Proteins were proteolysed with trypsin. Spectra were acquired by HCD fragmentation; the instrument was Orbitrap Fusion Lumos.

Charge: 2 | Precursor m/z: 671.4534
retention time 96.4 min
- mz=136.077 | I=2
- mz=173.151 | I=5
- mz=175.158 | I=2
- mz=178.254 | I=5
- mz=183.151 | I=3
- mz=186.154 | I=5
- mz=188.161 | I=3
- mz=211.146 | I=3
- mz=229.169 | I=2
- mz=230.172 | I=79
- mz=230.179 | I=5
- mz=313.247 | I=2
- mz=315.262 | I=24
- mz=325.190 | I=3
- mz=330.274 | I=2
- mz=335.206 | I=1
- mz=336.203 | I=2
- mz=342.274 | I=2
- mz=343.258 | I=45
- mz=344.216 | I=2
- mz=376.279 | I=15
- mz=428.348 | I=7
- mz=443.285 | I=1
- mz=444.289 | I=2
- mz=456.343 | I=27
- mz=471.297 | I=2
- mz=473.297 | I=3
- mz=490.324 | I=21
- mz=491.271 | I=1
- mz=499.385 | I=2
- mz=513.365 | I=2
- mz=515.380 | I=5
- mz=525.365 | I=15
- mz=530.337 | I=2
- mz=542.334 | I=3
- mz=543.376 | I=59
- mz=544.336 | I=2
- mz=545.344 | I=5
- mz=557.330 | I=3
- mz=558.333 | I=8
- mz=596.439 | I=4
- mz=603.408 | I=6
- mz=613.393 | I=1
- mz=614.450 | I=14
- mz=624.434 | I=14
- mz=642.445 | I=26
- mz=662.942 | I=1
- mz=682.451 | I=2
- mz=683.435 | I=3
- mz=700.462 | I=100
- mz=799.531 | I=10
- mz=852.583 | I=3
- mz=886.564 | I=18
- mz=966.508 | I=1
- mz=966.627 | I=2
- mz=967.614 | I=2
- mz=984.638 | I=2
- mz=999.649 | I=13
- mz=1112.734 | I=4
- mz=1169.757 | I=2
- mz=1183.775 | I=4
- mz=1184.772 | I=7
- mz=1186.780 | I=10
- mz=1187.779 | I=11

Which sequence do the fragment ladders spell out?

Converting the precursor at m/z 671.4534 (2+) to neutral mass gives 1340.892 Da.

In the y series, reading runs from the C-terminus and begins at water plus a proton (19.018):
y1 376.279: +357.261 = K(+229.16)
y2 490.324: +114.045 = N
y3 603.408: +113.084 = L/I
y4 700.462: +97.054 = P
y5 799.531: +99.069 = V
y6 886.564: +87.033 = S
y7 999.649: +113.085 = L/I
Gap from the last y ion to MH+: 342.25 = L/I with the terminal +229.16

b ladder as read from the N-terminus, with a proton (1.007) as the base:
b1 343.258: +342.251 = L/I with the terminal +229.16
b2 456.343: +113.085 = L/I
b3 543.376: +87.033 = S
b4 642.445: +99.069 = V
b6 852.583: +210.138 = a gap, perhaps L/I + P
b7 966.627: +114.044 = N
Difference between MH+ less water and the last b ion: 357.26 = K(+229.16)

We match the spectrum to (tmt)-LISVPLNK(tmt), calculated mass 1340.880 Da. Caveat: nothing in these steps tells L from I.

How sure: 0.99
Fragment ions:
* 183.151 = int. PL-CO
* 211.146 = int. PL
* 230.172 = whole tag
* 315.262 = a1+
* 325.190 = int. PLN
* 343.258 = b1+
* 376.279 = y1+
* 428.348 = a2+
* 456.343 = b2+
* 473.297 = y2-NH3+
* 490.324 = y2+
* 515.380 = a3+
* 525.365 = b3-H2O+
* 543.376 = b3+
* 603.408 = y3+
* 614.450 = a4+
* 624.434 = b4-H2O+
* 642.445 = b4+
* 662.942 = precursor-NH3++
* 682.451 = y4-H2O+
* 683.435 = y4-NH3+
* 700.462 = y4+
* 799.531 = y5+
* 852.583 = b6+
* 886.564 = y6+
* 966.627 = b7+
* 999.649 = y7+